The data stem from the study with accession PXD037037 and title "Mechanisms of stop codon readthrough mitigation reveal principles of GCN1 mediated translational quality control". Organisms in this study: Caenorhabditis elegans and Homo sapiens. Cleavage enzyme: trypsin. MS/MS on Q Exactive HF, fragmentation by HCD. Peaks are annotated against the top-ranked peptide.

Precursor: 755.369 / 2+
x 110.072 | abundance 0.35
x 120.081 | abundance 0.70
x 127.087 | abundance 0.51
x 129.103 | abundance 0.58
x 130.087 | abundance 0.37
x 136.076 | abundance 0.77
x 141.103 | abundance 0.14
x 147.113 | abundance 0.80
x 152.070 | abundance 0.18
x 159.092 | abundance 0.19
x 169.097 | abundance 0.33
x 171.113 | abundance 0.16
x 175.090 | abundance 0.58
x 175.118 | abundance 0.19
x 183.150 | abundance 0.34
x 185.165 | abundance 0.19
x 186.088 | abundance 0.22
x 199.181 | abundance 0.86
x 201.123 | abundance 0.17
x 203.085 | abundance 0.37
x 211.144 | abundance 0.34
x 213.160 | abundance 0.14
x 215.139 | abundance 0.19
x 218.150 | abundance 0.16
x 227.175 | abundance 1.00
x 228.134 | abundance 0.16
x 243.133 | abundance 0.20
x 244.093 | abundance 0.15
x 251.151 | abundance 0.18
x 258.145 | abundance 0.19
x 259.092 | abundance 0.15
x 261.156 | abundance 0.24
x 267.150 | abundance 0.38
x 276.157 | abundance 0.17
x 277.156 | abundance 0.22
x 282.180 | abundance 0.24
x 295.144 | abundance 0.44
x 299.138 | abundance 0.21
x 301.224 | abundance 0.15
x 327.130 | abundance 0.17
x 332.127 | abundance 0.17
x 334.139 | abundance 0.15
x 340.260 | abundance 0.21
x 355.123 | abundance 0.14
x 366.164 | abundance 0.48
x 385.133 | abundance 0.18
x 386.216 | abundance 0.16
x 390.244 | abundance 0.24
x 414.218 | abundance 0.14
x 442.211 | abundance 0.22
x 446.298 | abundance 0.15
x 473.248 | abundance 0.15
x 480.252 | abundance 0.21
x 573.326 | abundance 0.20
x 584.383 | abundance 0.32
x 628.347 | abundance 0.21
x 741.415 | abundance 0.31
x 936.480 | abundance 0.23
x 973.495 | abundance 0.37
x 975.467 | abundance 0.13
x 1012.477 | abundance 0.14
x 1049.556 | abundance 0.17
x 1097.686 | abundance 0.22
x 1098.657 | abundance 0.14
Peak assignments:
y1 +K	147.113
y4 +SLV	446.298
y8	936.480
y9 +L	1049.556
b2 +AM	203.085
b3 +E	332.127
y1-H2O	129.103
y1-NH3	130.087
a2	175.090
immonium F	120.081
Match: AMEELNNFDSLVK
How sure: near certain, 99%
Next best: none
Mods: none
Theoretical neutral mass: 1508.7181 Da
Bonds covered: 6 of 12
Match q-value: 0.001
Protein match: Mannosyl-oligosaccharide glucosidase (mogs-1, Q19426)
Protein positions: 581-593
Species: Caenorhabditis elegans
Observed mass: 1508.723 Da